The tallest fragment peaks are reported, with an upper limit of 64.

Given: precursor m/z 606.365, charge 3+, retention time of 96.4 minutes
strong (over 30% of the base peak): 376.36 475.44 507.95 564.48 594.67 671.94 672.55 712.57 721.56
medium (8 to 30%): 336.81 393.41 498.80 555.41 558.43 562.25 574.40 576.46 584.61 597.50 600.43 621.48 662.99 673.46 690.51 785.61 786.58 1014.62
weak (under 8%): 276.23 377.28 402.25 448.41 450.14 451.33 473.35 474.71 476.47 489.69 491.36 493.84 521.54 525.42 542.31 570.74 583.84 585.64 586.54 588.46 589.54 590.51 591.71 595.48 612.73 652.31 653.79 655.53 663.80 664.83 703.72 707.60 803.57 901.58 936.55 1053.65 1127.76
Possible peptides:
- DK[TMT6plex]PTETLLNTVK[TMT6plex] - 98%
PTMs: a TMT 6/10/11-plex tag on K2 and a TMT 6/10/11-plex tag on K12; Calculated mass: 1816.0712 Da; Organism: Homo sapiens; Observed mass: 1816.073 Da
What each peak is: 376.36 (y1), 377.28 (y1 M+1), 451.33 (b6(2+)), 473.35 (b2), 475.44 (y2), 476.47 (y2 M+1), 498.80 (b7-H2O(2+)), 507.95 (b7(2+)), 542.31 (a3), 555.41 (b8-H2O(2+)), 558.43 (y3-H2O), 564.48 (b8(2+)), 576.46 (y3), 600.43 (precursor-H2O(3+)), 621.48 (b9(2+)), 662.99 (b10-H2O(2+)), 671.94 (b10(2+)), 690.51 (y4), 712.57 (b11-H2O(2+)), 721.56 (b11(2+)), 785.61 (y5-H2O), 803.57 (y5), 901.58 (b6), 1014.62 (b7), 1127.76 (b8)

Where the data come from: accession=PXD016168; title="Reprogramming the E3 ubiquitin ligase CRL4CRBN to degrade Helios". Sample origin: Homo sapiens. The sample: run type: fraction series; strain: Jurkat; material: cells; health: T-cell acute lymphoblastic leukemia cell line; time: 4 hours; tmt channels: vehicle (DMSO) x3, ALV1 1 µM, ALV2 1 µM; fraction: 13. Proteins were subjected to digestion with trypsin. Instrument used: Orbitrap Fusion Lumos. Fragmentation used: CID. Fragment m/z values are accurate only to about 0.5.